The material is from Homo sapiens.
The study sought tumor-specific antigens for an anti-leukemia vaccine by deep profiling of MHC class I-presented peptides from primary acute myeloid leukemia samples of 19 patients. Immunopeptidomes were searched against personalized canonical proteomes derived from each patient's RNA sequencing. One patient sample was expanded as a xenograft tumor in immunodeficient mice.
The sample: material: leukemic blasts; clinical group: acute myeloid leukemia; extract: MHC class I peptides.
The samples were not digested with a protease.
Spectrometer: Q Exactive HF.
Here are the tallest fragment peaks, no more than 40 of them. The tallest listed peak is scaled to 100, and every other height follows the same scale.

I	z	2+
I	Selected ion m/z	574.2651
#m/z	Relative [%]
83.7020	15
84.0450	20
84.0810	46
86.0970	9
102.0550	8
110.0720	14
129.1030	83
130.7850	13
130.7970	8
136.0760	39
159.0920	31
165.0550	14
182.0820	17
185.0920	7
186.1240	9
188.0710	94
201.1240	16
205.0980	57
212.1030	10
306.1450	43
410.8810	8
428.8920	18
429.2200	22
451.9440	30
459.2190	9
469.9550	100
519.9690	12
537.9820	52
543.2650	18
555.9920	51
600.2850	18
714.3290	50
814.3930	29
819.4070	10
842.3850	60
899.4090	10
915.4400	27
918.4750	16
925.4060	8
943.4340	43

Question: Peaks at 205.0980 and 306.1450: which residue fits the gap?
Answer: The spacing comes out at 101.0470. That corresponds to threonine (T), residue mass 101.0477.

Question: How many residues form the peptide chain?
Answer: The peptide has 10 residues.

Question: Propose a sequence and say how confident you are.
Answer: RSGQNGNQTW, probability 0.99

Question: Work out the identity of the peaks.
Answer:
- immonium Q-NH3, 84.0450
- immonium W, 159.0920
- y1, 205.0980
- y2, 306.1450
- b4, 429.2200
- b5, 543.2650
- b6, 600.2850
- b7, 714.3290
- a8, 814.3930
- b8, 842.3850
- a9, 915.4400
- b9, 943.4340

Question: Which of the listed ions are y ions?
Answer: y1 and y2.